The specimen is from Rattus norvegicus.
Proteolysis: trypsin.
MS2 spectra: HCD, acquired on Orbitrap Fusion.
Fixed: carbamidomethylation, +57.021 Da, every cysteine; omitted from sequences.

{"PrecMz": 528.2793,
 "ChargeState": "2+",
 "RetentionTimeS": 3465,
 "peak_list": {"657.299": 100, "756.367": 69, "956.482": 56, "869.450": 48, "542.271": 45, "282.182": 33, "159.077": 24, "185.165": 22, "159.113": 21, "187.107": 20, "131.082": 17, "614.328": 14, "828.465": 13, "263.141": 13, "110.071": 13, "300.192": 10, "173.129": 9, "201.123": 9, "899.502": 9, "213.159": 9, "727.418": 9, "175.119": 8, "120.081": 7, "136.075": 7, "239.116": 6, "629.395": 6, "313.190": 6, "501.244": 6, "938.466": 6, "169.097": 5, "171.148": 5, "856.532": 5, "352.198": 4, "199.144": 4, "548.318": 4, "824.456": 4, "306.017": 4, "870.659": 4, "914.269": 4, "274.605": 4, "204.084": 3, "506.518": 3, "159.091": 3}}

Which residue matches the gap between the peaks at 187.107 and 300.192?
The spacing comes out at 113.085. That corresponds to leucine or isoleucine (L/I), residue mass 113.084.

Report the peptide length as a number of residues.
Its length is 9 residues.

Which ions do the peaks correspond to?
120.081 is imm. F, 136.075 is imm. Y, 159.113 is a2, 169.097 is b2-H2O, 173.129 is int SL-CO, 175.119 is y1, 185.165 is int LV-CO, 187.107 is b2, 201.123 is int SL, 213.159 is int LV, 282.182 is b3-H2O, 300.192 is b3, 542.271 is y4, 657.299 is y5, 756.367 is y6, 869.450 is y7, 938.466 is y8-H2O, 956.482 is y8

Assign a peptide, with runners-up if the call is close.
VSLVDGYFR
Assignment confidence: very strong, 99%
Alternative assignments: nothing close